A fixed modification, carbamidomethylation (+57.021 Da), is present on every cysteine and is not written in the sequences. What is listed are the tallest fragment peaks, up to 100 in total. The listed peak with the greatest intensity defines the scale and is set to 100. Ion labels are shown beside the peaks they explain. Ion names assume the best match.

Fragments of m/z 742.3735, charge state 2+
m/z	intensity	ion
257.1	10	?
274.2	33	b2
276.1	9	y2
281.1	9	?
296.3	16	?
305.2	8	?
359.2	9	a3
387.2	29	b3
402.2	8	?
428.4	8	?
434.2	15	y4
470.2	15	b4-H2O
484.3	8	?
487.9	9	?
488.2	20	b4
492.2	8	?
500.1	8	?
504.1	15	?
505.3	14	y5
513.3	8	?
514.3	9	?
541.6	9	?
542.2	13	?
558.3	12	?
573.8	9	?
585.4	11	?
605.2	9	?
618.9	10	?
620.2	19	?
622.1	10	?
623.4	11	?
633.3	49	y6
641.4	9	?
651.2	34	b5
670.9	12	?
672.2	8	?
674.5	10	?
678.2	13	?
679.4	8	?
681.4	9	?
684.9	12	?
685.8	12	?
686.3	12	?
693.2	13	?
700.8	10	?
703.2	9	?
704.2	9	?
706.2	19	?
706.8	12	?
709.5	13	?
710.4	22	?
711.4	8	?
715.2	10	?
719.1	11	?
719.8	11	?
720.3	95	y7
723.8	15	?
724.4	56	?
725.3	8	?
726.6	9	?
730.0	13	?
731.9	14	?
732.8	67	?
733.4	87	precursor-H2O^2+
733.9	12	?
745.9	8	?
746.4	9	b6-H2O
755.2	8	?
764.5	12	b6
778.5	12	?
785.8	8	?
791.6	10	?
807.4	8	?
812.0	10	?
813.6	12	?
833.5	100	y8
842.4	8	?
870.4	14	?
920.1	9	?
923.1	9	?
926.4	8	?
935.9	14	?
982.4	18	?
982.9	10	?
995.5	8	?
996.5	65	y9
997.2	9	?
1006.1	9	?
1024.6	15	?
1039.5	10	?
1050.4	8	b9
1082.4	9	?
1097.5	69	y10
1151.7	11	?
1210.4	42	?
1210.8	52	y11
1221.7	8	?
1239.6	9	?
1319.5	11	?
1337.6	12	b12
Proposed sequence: ICLTYISQASAEK
Reliability: 0.99
Could also be: none
Formula: C64H106N16O22S | Matched intensity: 43% | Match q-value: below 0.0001 | Protein match: Uncharacterized protein (AB1Y20_016686, A0AB34IAK7) | Protein positions: 132-144 | Precursor neutral mass: 1482.732 Da

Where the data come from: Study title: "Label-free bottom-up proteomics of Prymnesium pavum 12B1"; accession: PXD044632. Source organism: Prymnesium parvum. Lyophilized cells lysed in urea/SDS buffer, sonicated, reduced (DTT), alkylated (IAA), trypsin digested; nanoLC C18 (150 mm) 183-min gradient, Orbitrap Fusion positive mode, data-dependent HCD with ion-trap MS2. The sample: strain: 12B1; material: lyophilized cell pellet; extract: tryptic peptides (urea/SDS lysate). Proteins were digested with trypsin. Acquisition details: instrument Orbitrap Fusion, fragmentation CID. Fragment masses are of low resolution, good to about 0.5 m/z.